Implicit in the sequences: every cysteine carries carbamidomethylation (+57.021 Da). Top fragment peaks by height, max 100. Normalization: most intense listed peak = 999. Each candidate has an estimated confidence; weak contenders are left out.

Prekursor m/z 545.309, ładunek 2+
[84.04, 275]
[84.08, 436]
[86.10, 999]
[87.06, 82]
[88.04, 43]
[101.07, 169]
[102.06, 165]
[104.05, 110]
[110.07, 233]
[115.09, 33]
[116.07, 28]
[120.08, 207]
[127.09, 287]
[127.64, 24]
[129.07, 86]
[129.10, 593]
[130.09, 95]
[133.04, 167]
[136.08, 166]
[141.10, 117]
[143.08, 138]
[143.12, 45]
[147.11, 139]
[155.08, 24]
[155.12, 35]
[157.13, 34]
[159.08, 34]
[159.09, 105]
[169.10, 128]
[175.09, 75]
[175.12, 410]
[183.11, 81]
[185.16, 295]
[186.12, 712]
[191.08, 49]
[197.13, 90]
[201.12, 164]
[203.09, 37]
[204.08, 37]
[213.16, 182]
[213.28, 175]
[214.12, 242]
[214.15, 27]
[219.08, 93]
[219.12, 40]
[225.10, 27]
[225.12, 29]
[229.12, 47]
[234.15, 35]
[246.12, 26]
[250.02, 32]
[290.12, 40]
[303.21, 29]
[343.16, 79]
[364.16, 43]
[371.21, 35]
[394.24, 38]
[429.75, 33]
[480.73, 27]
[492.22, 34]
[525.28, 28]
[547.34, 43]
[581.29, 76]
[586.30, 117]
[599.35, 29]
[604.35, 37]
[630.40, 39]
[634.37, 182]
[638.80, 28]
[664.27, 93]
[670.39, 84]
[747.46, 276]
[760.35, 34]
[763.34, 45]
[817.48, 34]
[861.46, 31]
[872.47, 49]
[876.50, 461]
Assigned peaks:
- y1, 175.12
- y2, 303.21
- y4, 547.34
- y5, 634.37
- y6, 747.46
- y7, 876.50
- b2, 214.12
- b3, 343.16
- y7-H2O++, 429.75
- a1, 87.06
- a2, 186.12
- Imm-E-H2O, 84.04
- Imm-K-NH3, 84.08
- Imm-L/I, 86.10
- Imm-E, 102.06
- Imm-M, 104.05
Matches:
1. NVELSIMKR - 0.99
Elemental formula: C46H84N14O14S; Calculated mass: 1088.6012 Da; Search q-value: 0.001; Protein: Proteasome subunit alpha type (DPMN_070505, A0A9D3Z5F4); Protein positions: 205-213; Protein's organism: Dreissena polymorpha; Residues the ladder does not order: N1-V2, I6-M7

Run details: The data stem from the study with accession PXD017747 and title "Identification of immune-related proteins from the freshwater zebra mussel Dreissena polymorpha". The sample was obtained from Dreissena polymorpha. Proteins were cut into peptides with trypsin. Spectrometer: Q Exactive HF.